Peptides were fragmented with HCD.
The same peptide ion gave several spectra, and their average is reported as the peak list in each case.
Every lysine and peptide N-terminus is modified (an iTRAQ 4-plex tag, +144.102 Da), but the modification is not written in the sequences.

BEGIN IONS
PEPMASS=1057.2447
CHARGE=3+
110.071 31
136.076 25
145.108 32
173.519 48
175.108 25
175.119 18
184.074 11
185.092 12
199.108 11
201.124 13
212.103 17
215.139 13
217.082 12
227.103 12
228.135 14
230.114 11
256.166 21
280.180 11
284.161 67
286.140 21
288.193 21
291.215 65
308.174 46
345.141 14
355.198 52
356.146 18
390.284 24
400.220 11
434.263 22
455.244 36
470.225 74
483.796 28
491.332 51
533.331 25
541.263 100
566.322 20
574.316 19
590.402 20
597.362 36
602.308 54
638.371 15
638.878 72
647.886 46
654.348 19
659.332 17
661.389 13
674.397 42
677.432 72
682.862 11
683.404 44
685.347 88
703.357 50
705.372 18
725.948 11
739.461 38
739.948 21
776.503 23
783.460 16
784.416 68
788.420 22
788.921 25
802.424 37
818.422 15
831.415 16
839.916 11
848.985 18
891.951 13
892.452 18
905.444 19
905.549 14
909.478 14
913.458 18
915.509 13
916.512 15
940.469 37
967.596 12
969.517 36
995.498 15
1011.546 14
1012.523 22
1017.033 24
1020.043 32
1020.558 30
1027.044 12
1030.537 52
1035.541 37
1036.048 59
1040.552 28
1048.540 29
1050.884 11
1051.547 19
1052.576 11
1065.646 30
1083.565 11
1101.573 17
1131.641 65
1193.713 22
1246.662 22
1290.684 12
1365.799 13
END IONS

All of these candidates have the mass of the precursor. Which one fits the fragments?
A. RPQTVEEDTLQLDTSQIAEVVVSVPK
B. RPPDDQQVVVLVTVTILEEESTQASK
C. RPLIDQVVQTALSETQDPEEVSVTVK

It is C, RPLIDQVVQTALSETQDPEEVSVTVK. Matching the b and y ions to the spectrum gives 1 for A, 2 for B and 24 for C.

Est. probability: 99%
Ions assigned:
145.108: intact tag
291.215: y1
345.141: int. TQD
356.146: int. PEE
390.284: y2
400.220: int. VQTA
434.263: b6 2+
483.796: b7 2+
491.332: y3
533.331: b8 2+
566.322: y9 2+
590.402: y4
597.362: b9 2+
638.878: b10-H2O 2+
647.886: b10 2+
674.397: b11-H2O 2+
677.432: y5
683.404: b11 2+
739.461: b5
739.948: b12 2+
776.503: y6
783.460: b13 2+
905.549: y7
1011.546: b17-NH3 2+
1020.043: b17 2+
1020.558: b17 2+ isotope
1065.646: b8
1131.641: y9
1193.713: b9
1246.662: y10
1290.684: b22 2+
1365.799: b11